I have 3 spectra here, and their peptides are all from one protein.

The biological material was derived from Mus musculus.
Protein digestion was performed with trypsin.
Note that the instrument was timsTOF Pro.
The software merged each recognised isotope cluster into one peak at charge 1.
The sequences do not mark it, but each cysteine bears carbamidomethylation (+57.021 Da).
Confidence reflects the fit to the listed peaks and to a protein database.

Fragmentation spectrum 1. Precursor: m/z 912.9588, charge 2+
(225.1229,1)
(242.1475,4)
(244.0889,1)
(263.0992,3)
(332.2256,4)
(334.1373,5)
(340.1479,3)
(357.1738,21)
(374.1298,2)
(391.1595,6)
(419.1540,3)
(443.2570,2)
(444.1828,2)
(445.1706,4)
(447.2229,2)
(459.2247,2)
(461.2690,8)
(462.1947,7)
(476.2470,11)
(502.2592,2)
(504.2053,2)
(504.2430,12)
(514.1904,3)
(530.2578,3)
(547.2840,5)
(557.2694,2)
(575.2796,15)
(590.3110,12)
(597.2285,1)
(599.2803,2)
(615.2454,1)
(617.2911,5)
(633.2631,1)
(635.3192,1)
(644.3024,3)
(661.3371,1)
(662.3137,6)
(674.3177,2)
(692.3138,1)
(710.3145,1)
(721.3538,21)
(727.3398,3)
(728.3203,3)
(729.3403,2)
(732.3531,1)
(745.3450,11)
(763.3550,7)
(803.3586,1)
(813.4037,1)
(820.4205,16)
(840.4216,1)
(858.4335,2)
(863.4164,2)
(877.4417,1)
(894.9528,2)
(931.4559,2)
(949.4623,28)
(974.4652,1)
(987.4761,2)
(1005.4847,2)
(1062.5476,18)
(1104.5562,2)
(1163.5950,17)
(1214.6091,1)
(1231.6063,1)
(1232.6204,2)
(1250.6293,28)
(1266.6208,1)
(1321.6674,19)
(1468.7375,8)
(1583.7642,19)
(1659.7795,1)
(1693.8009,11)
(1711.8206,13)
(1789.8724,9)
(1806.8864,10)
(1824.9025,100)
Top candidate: LQDFASTIEVMEEGKK, probability 99%
Fragment matches: {"332.2256": "y3", "461.2690": "y4", "590.3110": "y5", "721.3538": "y6", "820.4205": "y7", "949.4623": "y8", "1062.5476": "y9", "1163.5950": "y10", "1250.6293": "y11", "1321.6674": "y12", "661.3371": "y12(2+)", "1468.7375": "y13", "1583.7642": "y14", "1711.8206": "y15", "242.1475": "b2", "357.1738": "b3", "504.2430": "b4", "575.2796": "b5", "662.3137": "b6", "763.3550": "b7", "1005.4847": "b9", "1104.5562": "b10", "443.2570": "y4-H2O", "931.4559": "y8-H2O", "1232.6204": "y11-H2O", "1693.8009": "y15-H2O", "225.1229": "b2-NH3", "340.1479": "b3-NH3", "557.2694": "b5-H2O", "644.3024": "b6-H2O", "745.3450": "b7-H2O", "858.4335": "b8-H2O", "987.4761": "b9-H2O", "476.2470": "a4", "547.2840": "a5", "1824.9025": "precursor", "334.1373": "int. DFA", "391.1595": "int. QDF", "462.1947": "int. QDFA"}

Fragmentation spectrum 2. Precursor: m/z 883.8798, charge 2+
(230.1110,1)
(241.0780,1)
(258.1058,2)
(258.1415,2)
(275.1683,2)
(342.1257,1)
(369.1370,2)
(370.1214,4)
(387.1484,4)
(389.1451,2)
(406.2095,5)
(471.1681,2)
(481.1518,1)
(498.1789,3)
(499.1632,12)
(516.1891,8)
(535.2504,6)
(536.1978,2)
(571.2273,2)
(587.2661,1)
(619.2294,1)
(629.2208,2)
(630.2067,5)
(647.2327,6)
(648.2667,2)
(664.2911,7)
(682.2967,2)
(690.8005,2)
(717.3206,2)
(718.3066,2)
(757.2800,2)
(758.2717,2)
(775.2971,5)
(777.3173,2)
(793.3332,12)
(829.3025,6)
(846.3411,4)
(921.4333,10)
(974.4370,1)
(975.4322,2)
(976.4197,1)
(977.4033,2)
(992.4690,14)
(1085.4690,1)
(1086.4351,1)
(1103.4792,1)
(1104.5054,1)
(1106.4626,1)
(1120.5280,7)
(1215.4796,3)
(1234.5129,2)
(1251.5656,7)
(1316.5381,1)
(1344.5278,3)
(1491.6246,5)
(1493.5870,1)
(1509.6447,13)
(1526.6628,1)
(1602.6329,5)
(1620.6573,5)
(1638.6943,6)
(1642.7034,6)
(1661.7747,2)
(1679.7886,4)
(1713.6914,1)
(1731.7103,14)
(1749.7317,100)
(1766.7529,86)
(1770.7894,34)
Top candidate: QEEEMQAKEEEMQK, probability 99%
Fragment matches: {"275.1683": "y2", "406.2095": "y3", "535.2504": "y4", "664.2911": "y5", "793.3332": "y6", "921.4333": "y7", "992.4690": "y8", "1120.5280": "y9", "1251.5656": "y10", "690.8005": "y11(2+)", "1509.6447": "y12", "1638.6943": "y13", "258.1058": "b2", "387.1484": "b3", "516.1891": "b4", "647.2327": "b5", "775.2971": "b6", "846.3411": "b7", "974.4370": "b8", "1103.4792": "b9", "1620.6573": "b13", "258.1415": "y2-NH3", "975.4322": "y8-NH3", "682.2967": "y11-NH3(2+)", "1491.6246": "y12-H2O", "241.0780": "b2-NH3", "369.1370": "b3-H2O", "370.1214": "b3-NH3", "498.1789": "b4-H2O", "499.1632": "b4-NH3", "629.2208": "b5-H2O", "630.2067": "b5-NH3", "757.2800": "b6-H2O", "758.2717": "b6-NH3", "829.3025": "b7-NH3", "1085.4690": "b9-H2O", "1086.4351": "b9-NH3", "1215.4796": "b10-NH3", "1344.5278": "b11-NH3", "1602.6329": "b13-H2O", "230.1110": "a2", "1766.7529": "precursor", "389.1451": "int. EMQ"}

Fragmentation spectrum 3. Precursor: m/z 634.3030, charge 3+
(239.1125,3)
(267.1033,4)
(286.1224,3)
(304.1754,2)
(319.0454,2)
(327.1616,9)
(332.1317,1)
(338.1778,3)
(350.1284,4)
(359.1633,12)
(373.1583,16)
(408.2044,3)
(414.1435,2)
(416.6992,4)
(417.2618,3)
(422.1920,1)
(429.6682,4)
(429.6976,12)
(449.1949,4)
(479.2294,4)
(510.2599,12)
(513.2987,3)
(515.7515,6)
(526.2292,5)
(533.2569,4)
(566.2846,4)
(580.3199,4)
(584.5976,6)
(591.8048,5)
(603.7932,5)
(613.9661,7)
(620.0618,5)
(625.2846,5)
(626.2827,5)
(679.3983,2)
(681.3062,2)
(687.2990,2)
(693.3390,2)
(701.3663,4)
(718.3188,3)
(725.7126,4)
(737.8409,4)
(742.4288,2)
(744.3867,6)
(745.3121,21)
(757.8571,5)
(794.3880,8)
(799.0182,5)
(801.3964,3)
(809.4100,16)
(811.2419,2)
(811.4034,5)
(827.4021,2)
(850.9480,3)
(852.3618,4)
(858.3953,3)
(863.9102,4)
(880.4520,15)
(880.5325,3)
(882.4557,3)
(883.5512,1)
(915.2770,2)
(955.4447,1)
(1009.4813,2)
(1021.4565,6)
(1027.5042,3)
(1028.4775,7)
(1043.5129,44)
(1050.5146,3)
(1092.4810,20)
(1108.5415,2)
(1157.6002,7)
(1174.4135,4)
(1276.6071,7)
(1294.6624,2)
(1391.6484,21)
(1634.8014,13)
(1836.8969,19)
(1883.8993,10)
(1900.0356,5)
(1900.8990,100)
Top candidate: HEM(+15.99)PPHIYAIADTAYR, probability 99%
Fragment matches: {"338.1778": "y2", "510.2599": "y4", "625.2846": "y5", "809.4100": "y7", "880.4520": "y8", "1043.5129": "y9", "744.3867": "y13(2+)", "1634.8014": "y14", "414.1435": "b3", "745.3121": "b6", "373.1583": "b6(2+)", "858.3953": "b7", "429.6976": "b7(2+)", "1021.4565": "b8", "1092.4810": "b9", "1276.6071": "b11", "1391.6484": "b12", "863.9102": "b15(2+)", "681.3062": "b6-CH4SO", "794.3880": "b7-CH4SO", "737.8409": "b13-H2O(2+)", "239.1125": "a2", "1900.8990": "precursor"}

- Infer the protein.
  Myosin-11 (Myh11, O08638).